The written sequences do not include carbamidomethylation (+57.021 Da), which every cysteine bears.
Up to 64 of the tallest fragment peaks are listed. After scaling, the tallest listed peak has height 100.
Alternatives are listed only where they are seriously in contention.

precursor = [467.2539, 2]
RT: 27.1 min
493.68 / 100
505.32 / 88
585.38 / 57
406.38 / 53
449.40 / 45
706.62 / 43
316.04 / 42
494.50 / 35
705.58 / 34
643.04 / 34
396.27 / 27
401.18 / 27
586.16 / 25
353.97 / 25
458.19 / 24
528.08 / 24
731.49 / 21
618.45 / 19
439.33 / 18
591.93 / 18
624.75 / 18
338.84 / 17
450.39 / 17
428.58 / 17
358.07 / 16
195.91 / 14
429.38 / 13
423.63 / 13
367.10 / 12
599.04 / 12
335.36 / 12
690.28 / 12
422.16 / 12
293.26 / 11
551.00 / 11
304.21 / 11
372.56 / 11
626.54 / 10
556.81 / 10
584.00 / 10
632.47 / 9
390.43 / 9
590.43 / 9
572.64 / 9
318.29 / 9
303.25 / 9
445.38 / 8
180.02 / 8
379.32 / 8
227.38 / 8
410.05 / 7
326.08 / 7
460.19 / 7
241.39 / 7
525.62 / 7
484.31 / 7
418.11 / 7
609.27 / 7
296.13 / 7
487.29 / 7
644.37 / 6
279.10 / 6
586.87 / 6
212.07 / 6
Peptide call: MALIVACR [98%]
Theoretical neutral mass: 932.4936 Da | Share of listed intensity explained: 22% | Bond coverage: 5 of 7 | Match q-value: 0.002 | Organism: Anaerotignum neopropionicum | Precursor neutral mass: 932.493 Da | Peptide ends: one end was not made by the enzyme | Order not fixed by the main ion series: M1-A2, C7-R8
Fragment annotation:
493.68 / 100 "unknown"
505.32 / 88 "y4"
585.38 / 57 "unknown"
406.38 / 53 "y3"
449.40 / 45 "unknown"
706.62 / 43 "unknown"
316.04 / 42 "b3"
494.50 / 35 "unknown"
705.58 / 34 "unknown"
643.04 / 34 "unknown"
396.27 / 27 "unknown"
401.18 / 27 "unknown"
586.16 / 25 "unknown"
353.97 / 25 "unknown"
458.19 / 24 "p-H2O++"
528.08 / 24 "unknown"
731.49 / 21 "y6"
618.45 / 19 "y5"
439.33 / 18 "unknown"
591.93 / 18 "unknown"
624.75 / 18 "unknown"
338.84 / 17 "unknown"
450.39 / 17 "unknown"
428.58 / 17 "unknown"
358.07 / 16 "unknown"
195.91 / 14 "unknown"
429.38 / 13 "unknown"
423.63 / 13 "unknown"
367.10 / 12 "unknown"
599.04 / 12 "unknown"
335.36 / 12 "y2"
690.28 / 12 "unknown"
422.16 / 12 "unknown"
293.26 / 11 "unknown"
551.00 / 11 "unknown"
304.21 / 11 "unknown"
372.56 / 11 "unknown"
626.54 / 10 "unknown"
556.81 / 10 "unknown"
584.00 / 10 "unknown"
632.47 / 9 "unknown"
390.43 / 9 "unknown"
590.43 / 9 "unknown"
572.64 / 9 "unknown"
318.29 / 9 "unknown"
303.25 / 9 "unknown"
445.38 / 8 "unknown"
180.02 / 8 "unknown"
379.32 / 8 "unknown"
227.38 / 8 "unknown"
410.05 / 7 "unknown"
326.08 / 7 "unknown"
460.19 / 7 "unknown"
241.39 / 7 "unknown"
525.62 / 7 "unknown"
484.31 / 7 "unknown"
418.11 / 7 "unknown"
609.27 / 7 "unknown"
296.13 / 7 "unknown"
487.29 / 7 "y4-H2O"
644.37 / 6 "unknown"
279.10 / 6 "unknown"
586.87 / 6 "unknown"
212.07 / 6 "unknown"

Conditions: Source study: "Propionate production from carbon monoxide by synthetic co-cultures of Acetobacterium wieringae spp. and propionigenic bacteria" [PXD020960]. Organisms in this study: Acetobacterium wieringae and Anaerotignum neopropionicum DSM 3847. Conditions of this sample: strain: Acetobacterium wieringae strain JM + Anaerotignum neopropionicum DSM 3847; material: cell pellet; treatment: carbon monoxide with 20 mM acetate; medium: basal medium with 1 mM formate, 0.1 g/L yeast extract, 20 mM acetate, CO/N2/CO2 (50:30:20) headspace; time: day 15; extract: SDS lysate, in-gel trypsin digest; fraction: gel slice 2. The proteins underwent trypsin digestion. Instrument: LTQ Orbitrap, CID. Fragments were measured at unit resolution, so match them within 0.5 m/z.